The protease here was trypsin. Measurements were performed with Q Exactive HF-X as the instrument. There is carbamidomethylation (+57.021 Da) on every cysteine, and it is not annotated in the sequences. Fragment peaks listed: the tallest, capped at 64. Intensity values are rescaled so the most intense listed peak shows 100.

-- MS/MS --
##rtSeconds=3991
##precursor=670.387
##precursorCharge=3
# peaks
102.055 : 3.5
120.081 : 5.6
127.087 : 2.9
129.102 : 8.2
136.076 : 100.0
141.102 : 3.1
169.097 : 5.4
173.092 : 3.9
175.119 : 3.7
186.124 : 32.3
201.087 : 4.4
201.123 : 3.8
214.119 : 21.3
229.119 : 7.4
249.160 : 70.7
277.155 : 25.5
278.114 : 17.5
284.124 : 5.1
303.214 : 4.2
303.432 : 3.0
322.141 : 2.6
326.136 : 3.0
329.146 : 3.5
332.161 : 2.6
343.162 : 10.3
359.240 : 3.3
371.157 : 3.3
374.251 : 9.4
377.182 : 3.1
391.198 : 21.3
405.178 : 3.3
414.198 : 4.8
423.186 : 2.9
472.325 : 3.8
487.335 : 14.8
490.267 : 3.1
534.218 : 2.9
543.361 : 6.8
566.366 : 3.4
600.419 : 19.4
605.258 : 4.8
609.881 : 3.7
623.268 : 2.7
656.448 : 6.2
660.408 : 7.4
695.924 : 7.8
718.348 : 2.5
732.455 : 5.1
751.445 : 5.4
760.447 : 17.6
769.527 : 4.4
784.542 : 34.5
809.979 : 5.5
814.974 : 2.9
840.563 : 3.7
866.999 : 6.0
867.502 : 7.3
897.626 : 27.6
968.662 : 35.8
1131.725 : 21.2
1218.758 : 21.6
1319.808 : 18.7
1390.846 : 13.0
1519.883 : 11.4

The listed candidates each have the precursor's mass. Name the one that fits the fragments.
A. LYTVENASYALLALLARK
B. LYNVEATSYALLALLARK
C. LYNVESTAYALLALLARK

Answer: B
The number of matched b and y ions is 13 for A, 22 for B and 18 for C.

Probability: 99%
Peak identities: Imm-Y at 136.08; a2 at 249.16; y9 at 968.66; y7 at 784.54; NV-CO internal at 186.12; y8 at 897.63; b2 at 277.16; y11 at 1218.76; b3 at 391.20; NV internal at 214.12; y10 at 1131.73; y5 at 600.42; y12 at 1319.81; y14^2 at 760.45; YN internal at 278.11; y4 at 487.34; y13 at 1390.85; y14 at 1519.88; NVE internal at 343.16; y3 at 374.25; y1-H2O at 129.10; y13^2 at 695.92; VE internal at 229.12; y12^2 at 660.41; y16^2+i at 867.50; y16^2 at 867.00; y15^2 at 809.98; y14-H2O^2 at 751.45; NVEA internal at 414.20; EA internal at 201.09; y2 at 303.21; AT internal at 173.09; VE-CO internal at 201.12; y11^2 at 609.88; Imm-E at 102.06; y10^2 at 566.37; b4 at 490.27; YNV internal at 377.18; ATSY internal at 423.19; SYA internal at 322.14